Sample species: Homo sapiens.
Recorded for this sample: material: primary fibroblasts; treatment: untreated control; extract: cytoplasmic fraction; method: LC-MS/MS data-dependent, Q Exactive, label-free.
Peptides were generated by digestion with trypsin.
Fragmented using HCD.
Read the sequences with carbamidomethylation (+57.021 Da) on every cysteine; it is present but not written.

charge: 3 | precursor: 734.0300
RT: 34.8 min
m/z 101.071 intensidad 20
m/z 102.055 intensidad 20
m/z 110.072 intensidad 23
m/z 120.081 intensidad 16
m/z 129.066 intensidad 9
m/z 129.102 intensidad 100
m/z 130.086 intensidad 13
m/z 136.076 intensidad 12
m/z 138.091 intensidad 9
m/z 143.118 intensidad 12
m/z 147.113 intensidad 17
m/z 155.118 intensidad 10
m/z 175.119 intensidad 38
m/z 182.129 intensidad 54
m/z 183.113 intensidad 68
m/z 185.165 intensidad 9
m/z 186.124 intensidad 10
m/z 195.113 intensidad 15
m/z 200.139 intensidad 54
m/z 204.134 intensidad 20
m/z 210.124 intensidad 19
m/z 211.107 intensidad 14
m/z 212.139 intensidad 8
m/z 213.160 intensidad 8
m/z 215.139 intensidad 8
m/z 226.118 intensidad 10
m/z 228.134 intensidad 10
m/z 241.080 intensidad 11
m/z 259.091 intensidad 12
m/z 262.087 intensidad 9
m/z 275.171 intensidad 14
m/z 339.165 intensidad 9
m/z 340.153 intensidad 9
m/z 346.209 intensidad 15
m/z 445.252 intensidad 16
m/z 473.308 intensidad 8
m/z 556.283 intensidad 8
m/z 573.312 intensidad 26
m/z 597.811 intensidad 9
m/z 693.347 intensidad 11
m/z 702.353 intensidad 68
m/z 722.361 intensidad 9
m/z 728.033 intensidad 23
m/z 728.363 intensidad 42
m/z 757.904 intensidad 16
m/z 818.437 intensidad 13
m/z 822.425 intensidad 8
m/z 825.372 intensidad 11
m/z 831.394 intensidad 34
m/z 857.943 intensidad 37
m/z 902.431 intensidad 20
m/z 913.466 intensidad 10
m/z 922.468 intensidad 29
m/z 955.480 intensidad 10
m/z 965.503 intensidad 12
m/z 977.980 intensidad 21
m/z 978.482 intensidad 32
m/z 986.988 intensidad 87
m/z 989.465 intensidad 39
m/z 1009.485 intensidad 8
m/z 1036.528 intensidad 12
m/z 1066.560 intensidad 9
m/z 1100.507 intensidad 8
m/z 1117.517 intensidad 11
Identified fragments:
101.071: a1
102.055: imm. E
175.119: y1
200.139: a2
210.124: b2-H2O
211.107: b2-NH3
228.134: b2
241.080: internal EE-H2O
259.091: internal EE
339.165: b3-H2O
340.153: b3-NH3
445.252: y4
556.283: y5-NH3
573.312: y5
597.811: b10-NH3²⁺
702.353: y6
728.033: prec-H2O³⁺
728.363: prec-NH3³⁺
757.904: y13²⁺
822.425: y14²⁺
825.372: b7-NH3
831.394: y7
857.943: y15²⁺
902.431: y8
913.466: y16-H2O²⁺
922.468: y16²⁺
955.480: b8
977.980: b17²⁺
978.482: y17-NH3²⁺
986.988: y17²⁺
989.465: y9
1036.528: y18²⁺
1066.560: b9-NH3
1100.507: y10-NH3
1117.517: y10
Candidate sequences:
  QVEEAERLKQSAEEQAQAR (prob. 0.90)
Elemental formula: C89H150N30O35
Calculated mass: 2199.0880 Da
Mass error: -9.0 ppm
From protein: Plectin (PLEC, Q15149)
Species: Homo sapiens
Neutral mass: 2199.068 Da
Residues the ladder does not order: R7-L8, A16-Q17